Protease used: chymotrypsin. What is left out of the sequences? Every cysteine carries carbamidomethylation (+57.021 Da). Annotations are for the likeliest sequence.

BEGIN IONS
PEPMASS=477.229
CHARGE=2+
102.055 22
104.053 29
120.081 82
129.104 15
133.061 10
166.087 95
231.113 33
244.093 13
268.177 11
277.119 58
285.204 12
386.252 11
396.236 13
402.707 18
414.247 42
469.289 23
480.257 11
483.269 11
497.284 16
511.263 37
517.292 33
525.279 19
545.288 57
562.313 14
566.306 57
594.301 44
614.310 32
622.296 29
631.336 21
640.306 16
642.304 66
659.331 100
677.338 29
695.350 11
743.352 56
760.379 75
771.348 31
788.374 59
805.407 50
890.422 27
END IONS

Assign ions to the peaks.
166.09 (y1); 285.20 (b2); 414.25 (b3); 545.29 (b4); 659.33 (b5); 788.37 (b6); 277.12 (y2-H2O); 268.18 (b2-NH3); 396.24 (b3-H2O); 642.30 (b5-NH3); 771.35 (b6-NH3); 386.25 (a3); 517.29 (a4); 631.34 (a5); 760.38 (a6); 244.09 (int(NE)); 102.06 (immonium E); 104.05 (immonium M); 120.08 (immonium F)

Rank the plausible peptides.
RKEMNEF
Conf.: 99%

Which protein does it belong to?
Membrane insertase YidC/Oxa/ALB C-terminal domain-containing protein (oxa-1, O02207), residues 139 to 145.